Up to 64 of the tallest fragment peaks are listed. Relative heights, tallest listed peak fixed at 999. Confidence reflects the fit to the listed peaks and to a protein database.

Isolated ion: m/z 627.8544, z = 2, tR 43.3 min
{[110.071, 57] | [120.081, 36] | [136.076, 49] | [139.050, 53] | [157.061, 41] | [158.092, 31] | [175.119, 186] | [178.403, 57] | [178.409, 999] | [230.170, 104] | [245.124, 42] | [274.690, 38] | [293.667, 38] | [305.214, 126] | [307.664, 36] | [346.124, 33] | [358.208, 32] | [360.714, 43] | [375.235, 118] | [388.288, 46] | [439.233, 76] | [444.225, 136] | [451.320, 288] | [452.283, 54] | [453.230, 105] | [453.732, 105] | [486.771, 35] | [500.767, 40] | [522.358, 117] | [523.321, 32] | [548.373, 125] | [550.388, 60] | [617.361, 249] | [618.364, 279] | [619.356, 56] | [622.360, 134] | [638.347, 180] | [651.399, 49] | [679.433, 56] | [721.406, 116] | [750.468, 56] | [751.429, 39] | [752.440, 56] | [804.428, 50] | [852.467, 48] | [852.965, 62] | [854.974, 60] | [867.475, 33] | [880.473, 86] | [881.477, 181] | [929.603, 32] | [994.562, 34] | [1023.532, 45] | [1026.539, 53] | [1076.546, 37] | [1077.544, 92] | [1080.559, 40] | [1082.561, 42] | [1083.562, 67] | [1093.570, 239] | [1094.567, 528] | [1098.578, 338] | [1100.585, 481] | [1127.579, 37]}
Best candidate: [TMTpro]-FADIELSR (prob. 0.70); alternatively [TMTpro]-FADIEISR (prob. 0.25)
Mass alone cannot separate the I and L versions.
Measured neutral mass: 1253.694 Da
Annotation under the best match:
immonium F	120.081
y1-NH3	158.092
y1	175.119
y2-NH3	245.124
whole tag	305.214
y3-NH3	358.208
y3	375.235
b1	452.283
b2	523.321
y5	617.361
b3	638.347
b4	751.429
b5	880.473

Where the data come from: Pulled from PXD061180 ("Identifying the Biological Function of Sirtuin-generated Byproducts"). The biological material was derived from Homo sapiens. Recorded for this sample: strain: HCT116; material: cell lysate; extract: soluble fraction after 48-58 °C heat gradient; multiplexed treatments: water control, O-acetyl-ADP-ribose, ADP-ribose, nicotinamide, NAD, AMP (1 mM each). The protein sample was treated with trypsin for digestion. These are HCD spectra acquired on Orbitrap Fusion Lumos.